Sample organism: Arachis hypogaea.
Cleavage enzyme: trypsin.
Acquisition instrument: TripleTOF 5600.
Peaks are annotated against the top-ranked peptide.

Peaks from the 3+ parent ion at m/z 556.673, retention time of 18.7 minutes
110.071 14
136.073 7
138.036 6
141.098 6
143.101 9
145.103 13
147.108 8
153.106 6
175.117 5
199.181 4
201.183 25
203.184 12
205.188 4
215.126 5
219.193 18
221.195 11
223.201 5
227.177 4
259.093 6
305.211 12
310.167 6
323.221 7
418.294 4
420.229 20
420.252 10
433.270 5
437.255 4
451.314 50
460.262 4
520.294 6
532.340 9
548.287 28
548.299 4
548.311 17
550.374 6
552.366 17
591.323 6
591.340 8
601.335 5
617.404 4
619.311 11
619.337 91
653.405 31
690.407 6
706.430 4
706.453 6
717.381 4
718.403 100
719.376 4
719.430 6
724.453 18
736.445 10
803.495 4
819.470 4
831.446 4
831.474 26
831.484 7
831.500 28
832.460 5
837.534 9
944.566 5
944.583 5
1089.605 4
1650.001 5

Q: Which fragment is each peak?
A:
ion	m/z
b4+	718.403
b3+	619.337
y1+	451.314
y3+	653.405
y4+	724.453
y2+	552.366
tag ion	305.211
y5+	837.534
a3+	591.340
b5+	831.484
a4+	690.407
a2+	520.294
b6+	944.566
b3-H2O+	601.335
LL internal	227.177
a5+	803.495
LL-CO internal	199.181
b2+	548.299
y4-H2O+	706.430

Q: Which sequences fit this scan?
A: (itraq8)-DQAVLLATTK(itraq8) [near certain]

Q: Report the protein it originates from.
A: Ribosomal eL28/Mak16 domain-containing protein (Ahy_A07g036178, A0A445CFG7), residues 88 to 97; the same sequence is also encoded elsewhere (other genes: 1).